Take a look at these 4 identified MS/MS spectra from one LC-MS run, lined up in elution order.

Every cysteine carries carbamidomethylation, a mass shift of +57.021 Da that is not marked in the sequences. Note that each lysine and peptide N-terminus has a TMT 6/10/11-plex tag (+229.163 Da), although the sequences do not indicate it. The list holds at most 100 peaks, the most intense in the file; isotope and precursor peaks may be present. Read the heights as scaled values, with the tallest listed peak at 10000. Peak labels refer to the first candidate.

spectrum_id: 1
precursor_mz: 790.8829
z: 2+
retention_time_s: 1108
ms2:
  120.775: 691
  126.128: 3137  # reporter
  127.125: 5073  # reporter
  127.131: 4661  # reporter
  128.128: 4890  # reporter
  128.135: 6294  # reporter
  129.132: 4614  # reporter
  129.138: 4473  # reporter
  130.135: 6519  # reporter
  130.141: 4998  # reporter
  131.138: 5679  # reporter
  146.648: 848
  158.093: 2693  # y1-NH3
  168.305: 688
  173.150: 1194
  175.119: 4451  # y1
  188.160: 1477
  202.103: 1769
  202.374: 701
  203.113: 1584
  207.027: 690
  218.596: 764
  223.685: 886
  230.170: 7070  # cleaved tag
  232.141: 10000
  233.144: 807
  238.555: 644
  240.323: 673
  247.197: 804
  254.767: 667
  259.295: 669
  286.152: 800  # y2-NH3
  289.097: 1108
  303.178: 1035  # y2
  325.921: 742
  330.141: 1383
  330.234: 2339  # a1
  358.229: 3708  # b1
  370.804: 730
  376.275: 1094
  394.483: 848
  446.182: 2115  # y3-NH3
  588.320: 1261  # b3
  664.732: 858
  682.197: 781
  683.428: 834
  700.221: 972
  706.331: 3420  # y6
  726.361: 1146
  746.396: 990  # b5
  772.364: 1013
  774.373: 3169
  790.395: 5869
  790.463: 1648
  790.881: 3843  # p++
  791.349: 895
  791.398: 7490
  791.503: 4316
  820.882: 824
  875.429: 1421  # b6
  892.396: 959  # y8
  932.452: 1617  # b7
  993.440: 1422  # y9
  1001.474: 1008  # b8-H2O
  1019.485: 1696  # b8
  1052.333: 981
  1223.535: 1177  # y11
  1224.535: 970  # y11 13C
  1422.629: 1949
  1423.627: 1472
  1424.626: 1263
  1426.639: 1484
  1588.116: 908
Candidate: QTETGEGSVCQR (0.99)
PTMs: only the fixed ones
Calculated monoisotopic mass: 1579.7463 Da
Protein's organism: Mus musculus
Order not fixed by the main ion series: T2-E3, V9-C10

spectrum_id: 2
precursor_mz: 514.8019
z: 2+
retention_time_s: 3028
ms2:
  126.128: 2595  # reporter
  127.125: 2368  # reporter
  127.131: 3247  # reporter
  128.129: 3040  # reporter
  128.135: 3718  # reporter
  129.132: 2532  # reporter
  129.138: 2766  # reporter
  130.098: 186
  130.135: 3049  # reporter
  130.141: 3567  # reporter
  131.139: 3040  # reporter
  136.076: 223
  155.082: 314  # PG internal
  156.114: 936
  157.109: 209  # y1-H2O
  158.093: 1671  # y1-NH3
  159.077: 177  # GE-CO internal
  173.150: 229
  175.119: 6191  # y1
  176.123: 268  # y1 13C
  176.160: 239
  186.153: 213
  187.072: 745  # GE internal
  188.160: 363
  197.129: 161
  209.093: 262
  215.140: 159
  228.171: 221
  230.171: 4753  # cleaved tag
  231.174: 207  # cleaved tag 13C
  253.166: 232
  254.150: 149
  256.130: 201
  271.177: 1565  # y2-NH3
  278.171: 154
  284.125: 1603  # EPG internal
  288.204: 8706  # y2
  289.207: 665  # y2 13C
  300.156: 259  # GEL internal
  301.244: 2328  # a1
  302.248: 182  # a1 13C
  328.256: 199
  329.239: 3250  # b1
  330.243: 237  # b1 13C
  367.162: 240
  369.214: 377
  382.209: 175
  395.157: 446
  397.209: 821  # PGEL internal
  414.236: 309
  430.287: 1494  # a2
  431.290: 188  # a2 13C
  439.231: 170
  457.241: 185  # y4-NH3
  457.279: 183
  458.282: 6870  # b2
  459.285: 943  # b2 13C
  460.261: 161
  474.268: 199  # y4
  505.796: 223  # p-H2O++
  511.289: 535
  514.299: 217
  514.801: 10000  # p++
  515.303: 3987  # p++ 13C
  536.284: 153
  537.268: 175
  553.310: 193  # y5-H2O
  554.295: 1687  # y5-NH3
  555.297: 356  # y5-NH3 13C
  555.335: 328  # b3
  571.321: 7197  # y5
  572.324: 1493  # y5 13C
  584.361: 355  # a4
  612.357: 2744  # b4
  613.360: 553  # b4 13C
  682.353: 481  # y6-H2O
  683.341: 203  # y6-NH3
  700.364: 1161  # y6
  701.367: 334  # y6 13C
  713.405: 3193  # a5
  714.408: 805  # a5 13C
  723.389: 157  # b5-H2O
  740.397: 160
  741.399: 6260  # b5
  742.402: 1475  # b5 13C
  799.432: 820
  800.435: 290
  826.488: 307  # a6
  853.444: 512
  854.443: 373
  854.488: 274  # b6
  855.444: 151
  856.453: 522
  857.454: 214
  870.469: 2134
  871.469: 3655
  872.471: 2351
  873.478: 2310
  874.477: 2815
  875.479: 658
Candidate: VEPGELR (0.99)
PTMs: only the fixed ones
Calculated monoisotopic mass: 1027.5865 Da
Protein's organism: Mus musculus
Order not fixed by the main ion series: none

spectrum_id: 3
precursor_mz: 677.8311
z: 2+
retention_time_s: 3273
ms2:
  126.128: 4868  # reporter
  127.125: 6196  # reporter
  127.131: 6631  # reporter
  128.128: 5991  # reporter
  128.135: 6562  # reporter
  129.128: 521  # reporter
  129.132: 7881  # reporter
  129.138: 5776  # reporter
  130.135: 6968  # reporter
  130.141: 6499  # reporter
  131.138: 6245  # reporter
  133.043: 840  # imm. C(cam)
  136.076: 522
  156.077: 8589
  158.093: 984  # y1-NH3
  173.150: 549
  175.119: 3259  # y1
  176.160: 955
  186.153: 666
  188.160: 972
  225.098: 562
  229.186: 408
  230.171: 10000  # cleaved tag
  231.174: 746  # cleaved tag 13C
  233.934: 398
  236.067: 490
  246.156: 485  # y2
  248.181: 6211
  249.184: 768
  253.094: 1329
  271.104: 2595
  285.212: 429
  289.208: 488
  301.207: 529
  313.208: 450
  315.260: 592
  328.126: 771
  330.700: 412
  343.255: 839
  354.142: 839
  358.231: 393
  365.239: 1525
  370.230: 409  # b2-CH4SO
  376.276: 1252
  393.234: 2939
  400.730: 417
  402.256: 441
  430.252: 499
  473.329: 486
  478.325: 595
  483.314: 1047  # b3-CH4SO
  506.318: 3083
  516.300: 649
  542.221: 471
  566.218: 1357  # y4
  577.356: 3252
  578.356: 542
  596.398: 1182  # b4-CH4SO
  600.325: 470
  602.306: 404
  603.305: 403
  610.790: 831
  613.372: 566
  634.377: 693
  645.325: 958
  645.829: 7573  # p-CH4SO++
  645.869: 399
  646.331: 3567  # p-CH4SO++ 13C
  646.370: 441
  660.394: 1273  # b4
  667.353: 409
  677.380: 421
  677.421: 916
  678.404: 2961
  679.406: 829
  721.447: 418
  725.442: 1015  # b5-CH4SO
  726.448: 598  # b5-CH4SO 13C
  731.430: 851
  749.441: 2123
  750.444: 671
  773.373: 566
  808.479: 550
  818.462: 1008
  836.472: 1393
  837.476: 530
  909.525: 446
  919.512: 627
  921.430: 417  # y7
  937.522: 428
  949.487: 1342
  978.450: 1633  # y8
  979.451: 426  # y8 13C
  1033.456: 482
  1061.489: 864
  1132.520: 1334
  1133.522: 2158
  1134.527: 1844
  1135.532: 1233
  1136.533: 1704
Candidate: M(+15.99)GLLECCAR (0.90)
PTMs: oxidation on M1
Calculated monoisotopic mass: 1353.6406 Da
Protein's organism: Mus musculus
Order not fixed by the main ion series: none

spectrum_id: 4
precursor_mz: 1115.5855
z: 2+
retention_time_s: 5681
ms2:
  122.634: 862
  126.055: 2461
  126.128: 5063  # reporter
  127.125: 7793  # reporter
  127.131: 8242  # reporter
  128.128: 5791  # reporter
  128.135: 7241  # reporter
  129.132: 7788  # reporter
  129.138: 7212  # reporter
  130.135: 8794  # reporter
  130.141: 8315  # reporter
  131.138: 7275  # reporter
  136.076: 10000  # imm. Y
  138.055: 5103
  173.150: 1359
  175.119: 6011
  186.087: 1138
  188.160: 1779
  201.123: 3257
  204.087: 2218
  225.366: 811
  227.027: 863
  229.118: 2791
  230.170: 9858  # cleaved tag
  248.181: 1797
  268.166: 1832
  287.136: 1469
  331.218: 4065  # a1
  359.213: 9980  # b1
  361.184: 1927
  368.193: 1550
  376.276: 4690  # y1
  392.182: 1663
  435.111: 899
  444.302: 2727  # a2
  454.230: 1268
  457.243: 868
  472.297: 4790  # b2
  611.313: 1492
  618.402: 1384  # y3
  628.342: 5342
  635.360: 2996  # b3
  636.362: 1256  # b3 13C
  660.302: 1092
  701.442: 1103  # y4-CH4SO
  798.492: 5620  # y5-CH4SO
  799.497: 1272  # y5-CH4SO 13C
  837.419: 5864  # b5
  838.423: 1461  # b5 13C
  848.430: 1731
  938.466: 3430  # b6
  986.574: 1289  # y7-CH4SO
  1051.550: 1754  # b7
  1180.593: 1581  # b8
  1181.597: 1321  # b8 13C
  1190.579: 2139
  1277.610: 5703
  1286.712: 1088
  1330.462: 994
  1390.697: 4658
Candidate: EIYSDTLESTPM(+15.99)LEK (0.99)
PTMs: oxidation on M12
Calculated monoisotopic mass: 2229.1492 Da
Protein's organism: Mus musculus
Order not fixed by the main ion series: S4-D5, S9-M12, L13-E14

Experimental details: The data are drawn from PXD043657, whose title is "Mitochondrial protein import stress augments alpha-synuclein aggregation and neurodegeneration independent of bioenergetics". The sample analysed here came from Mus musculus. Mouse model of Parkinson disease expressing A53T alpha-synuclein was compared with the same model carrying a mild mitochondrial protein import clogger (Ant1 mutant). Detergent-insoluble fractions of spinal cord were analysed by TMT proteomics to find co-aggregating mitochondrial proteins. The sample: material: spinal cord, Triton X-100 insoluble fraction; extract: 0.5% Triton X-100 insoluble fraction. The digest was prepared with trypsin. For these measurements the instrument was Orbitrap Fusion Lumos.